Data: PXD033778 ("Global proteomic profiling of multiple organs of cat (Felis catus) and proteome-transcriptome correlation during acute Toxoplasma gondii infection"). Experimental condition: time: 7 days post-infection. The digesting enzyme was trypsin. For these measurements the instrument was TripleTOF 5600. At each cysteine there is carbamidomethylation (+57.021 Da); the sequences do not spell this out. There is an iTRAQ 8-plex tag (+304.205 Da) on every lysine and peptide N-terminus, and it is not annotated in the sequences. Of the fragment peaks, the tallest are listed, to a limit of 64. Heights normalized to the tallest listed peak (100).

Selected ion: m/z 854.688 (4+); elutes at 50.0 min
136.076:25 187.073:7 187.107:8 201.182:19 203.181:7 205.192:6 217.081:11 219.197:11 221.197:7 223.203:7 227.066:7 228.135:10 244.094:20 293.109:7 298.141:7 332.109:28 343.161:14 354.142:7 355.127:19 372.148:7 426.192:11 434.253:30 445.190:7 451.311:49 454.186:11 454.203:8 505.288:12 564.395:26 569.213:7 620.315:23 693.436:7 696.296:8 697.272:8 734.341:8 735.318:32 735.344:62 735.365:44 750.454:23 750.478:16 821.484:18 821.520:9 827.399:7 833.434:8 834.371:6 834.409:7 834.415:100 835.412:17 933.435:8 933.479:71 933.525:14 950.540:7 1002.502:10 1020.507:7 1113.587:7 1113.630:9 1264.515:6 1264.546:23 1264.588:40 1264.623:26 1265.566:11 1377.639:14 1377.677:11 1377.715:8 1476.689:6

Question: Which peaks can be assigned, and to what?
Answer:
| m/z | ion |
|---|---|
| 451.31 | y1 |
| 564.40 | y2 |
| 693.44 | y3 |
| 750.48 | y4 |
| 821.48 | y5 |
| 950.54 | y6 |
| 1113.63 | y7 |
| 434.25 | b1 |
| 505.29 | b2 |
| 620.32 | b3 |
| 735.34 | b4 |
| 834.42 | b5 |
| 933.48 | b6 |
| 1020.51 | b7 |
| 1264.59 | b9 |
| 1377.68 | b10 |
| 933.53 | y6-NH3 |
| 833.43 | y12-H2O²⁺ |
| 1002.50 | b7-H2O |
| 187.11 | internal VS |
| 217.08 | internal SE |
| 228.14 | internal VQ |
| 244.09 | internal QD |
| 293.11 | internal YE |
| 332.11 | internal SED |
| 343.16 | internal QDV |
| 372.15 | internal QQD |
| 445.19 | internal SEDL |
| 136.08 | Imm-Y |
| 835.41 | b5 13C |

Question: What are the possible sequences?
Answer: EADDVVSEDLVQQDVQDLYEAGELK
How sure: 99%

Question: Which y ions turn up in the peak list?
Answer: y1, y2, y3, y4, y5, y6 and y7.

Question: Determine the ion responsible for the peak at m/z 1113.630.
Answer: The signal at m/z 1113.630 is annotated y7: the last 7 residues (YEAGELK), charge 1+.

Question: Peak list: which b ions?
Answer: b1, b2, b3, b4, b5, b6, b7, b9 and b10.

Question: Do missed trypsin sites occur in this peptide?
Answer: Zero.